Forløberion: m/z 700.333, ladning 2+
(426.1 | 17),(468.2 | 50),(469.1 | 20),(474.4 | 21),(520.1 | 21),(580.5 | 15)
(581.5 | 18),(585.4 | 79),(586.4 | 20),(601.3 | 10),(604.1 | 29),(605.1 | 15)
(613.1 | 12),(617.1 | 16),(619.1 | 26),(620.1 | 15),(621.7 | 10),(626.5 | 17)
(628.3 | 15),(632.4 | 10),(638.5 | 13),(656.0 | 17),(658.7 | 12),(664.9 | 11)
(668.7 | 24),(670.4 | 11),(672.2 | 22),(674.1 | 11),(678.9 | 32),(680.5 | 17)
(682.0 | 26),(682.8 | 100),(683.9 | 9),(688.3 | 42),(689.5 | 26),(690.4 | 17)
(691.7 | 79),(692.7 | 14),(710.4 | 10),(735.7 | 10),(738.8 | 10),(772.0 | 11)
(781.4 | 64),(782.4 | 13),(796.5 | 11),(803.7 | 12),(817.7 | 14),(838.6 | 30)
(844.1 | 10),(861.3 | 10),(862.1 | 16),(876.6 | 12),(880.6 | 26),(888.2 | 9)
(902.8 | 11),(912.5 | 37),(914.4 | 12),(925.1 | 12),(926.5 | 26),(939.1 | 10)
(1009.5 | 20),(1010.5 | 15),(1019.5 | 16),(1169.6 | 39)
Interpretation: TEC(cam)EVAEISYAK
Certainty: near certain, 99%
Share of listed intensity explained: 39% | Backbone bonds with an ion: 8 of 11 | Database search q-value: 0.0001 | Precursor neutral mass: 1398.651 Da | Order not fixed by the main ion series: T1-E2, Y10-K12
Identified fragments: 468.2 -> y4; 469.1 -> y4 isotope; 520.1 -> b4; 581.5 -> y5; 585.4 -> y10++; 601.3 -> b5-H2O; 619.1 -> b5; 672.2 -> b6-H2O; 691.7 -> p-H2O++; 710.4 -> y6; 781.4 -> y7; 782.4 -> y7 isotope; 880.6 -> y8; 914.4 -> b8-H2O; 1009.5 -> y9; 1010.5 -> y9 isotope; 1019.5 -> b9; 1169.6 -> y10

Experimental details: Sample details: organism: Azotobacter chroococcum; strain: NCIMB 8003; material: cells. Proteolytic enzyme: trypsin. Instrument used: Orbitrap Fusion. Fragmentation used: CID. MS2 resolution: low (0.5 m/z tolerance).